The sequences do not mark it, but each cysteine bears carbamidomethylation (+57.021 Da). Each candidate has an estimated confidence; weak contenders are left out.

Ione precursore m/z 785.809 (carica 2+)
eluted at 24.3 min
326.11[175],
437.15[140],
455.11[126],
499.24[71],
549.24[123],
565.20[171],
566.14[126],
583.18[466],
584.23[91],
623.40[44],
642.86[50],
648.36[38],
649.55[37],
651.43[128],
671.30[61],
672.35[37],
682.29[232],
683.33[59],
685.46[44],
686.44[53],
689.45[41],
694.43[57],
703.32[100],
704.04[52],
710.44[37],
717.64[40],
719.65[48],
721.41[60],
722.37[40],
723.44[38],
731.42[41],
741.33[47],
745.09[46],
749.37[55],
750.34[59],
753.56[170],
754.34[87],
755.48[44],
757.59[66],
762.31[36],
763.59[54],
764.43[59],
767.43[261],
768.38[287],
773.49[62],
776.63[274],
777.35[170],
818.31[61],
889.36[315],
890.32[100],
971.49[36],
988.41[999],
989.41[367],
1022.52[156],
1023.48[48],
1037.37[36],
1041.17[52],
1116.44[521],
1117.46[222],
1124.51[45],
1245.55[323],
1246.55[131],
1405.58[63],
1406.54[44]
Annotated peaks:
326.11	y2+
437.15	y3-H2O+
455.11	y3+
565.20	y4-H2O+
583.18	y4+
584.23	y4+ isotope
671.30	b7+
682.29	y5+
683.33	y5+ isotope
703.32	b13++
776.63	precursor-H2O++
818.31	b8+
889.36	b9+
890.32	b9+ isotope
988.41	b10+
989.41	b10+ isotope
1037.37	y8+
1116.44	b11+
1117.46	b11+ isotope
1124.51	y9+
1245.55	b12+
1246.55	b12+ isotope
1405.58	b13+
1406.54	b13+ isotope
Top hit: SGCAASHFAVQECM[Oxidation]
How sure: 99%
Other contenders: nothing close
Mods: oxidation on M14
Chemical formula: C62H95N19O23S3
Matched intensity: 63%
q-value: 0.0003
Observed mass: 1569.603 Da
Cleavage: one end was not made by the enzyme
Order taken from the database: S1-A5

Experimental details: Synthetic tryptic peptide pools, 1 h LC gradient, Orbitrap Fusion Lumos, DDA with HCD, ion trap CID, ETD fragmentation methods. Sample details: run type: standard; material: synthetic tryptic peptide pool. The fragments were produced by CID. Fragment m/z values are accurate only to about 0.5. These are synthetic peptides, not a digest.